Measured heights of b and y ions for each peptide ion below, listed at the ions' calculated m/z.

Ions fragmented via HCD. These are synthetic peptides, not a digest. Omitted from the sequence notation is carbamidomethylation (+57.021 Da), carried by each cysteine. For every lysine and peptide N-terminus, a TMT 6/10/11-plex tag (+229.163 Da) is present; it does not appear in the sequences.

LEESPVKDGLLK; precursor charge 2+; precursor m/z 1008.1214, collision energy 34
peak 343.254 0.23 b1
peak 376.276 0.55 y1
peak 472.297 0.26 b2
peak 489.360 0.19 y2
peak 566.379 0.05 y6^2+
peak 601.339 0.35 b3
peak 602.444 0.02 y3
peak 621.379 0.04 b7^2+
peak 659.465 1.00 y4
peak 664.439 0.20 y8^2+
peak 678.892 0.40 b8^2+
peak 688.371 0.27 b4
peak 707.403 0.06 b9^2+
peak 707.955 0.24 y9^2+
peak 763.945 0.17 b10^2+
peak 772.477 0.14 y10^2+
peak 774.492 0.14 y5
peak 820.487 0.17 b11^2+
peak 836.998 0.11 y11^2+
peak 884.493 0.08 b6
peak 1131.750 0.09 y6
peak 1241.751 0.06 b7
peak 1327.871 0.12 y8
peak 1356.777 0.30 b8
peak 1413.799 0.02 b9
peak 1414.903 0.08 y9
peak 1526.883 0.05 b10
peak 1543.946 0.04 y10
peak 1639.967 0.04 b11
peak 1672.989 0.02 y11

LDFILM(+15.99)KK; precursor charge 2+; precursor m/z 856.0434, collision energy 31
peak 343.254 0.32 b1
peak 376.276 0.35 y1
peak 458.281 1.00 b2
peak 497.330 0.04 y4^2+
peak 605.350 0.29 b3
peak 627.406 0.68 y6^2+
peak 668.409 0.09 b7^2+
peak 684.920 0.10 y7^2+
peak 718.434 0.40 b4
peak 733.534 0.20 y2
peak 831.518 0.27 b5
peak 880.569 0.15 y3
peak 978.553 0.08 b6
peak 993.653 0.27 y4
peak 1106.737 0.12 y5
peak 1253.806 0.42 y6
peak 1335.811 0.09 b7
peak 1368.833 0.17 y7

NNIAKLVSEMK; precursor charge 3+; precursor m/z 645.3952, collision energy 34
peak 344.213 0.19 b1
peak 376.276 0.46 y1
peak 500.321 0.59 b5^2+
peak 507.316 0.33 y2
peak 556.863 0.77 b6^2+
peak 571.340 0.25 b3
peak 606.397 1.00 b7^2+
peak 642.377 0.11 b4
peak 646.904 0.43 y7^2+
peak 649.913 0.24 b8^2+
peak 682.423 0.31 y8^2+
peak 714.435 0.33 b9^2+
peak 723.391 0.80 y4
peak 738.965 0.15 y9^2+
peak 779.955 0.11 b10^2+
peak 795.986 0.13 y10^2+
peak 822.459 0.30 y5
peak 935.543 0.13 y6

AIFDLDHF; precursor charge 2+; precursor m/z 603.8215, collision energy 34
peak 301.207 0.09 b1
peak 303.145 0.36 y2
peak 414.291 0.14 b2
peak 418.172 0.06 y3
peak 521.282 0.31 b7^2+
peak 531.256 0.07 y4
peak 561.360 0.07 b3
peak 676.387 0.54 b4
peak 789.471 0.11 b5
peak 904.498 1.00 b6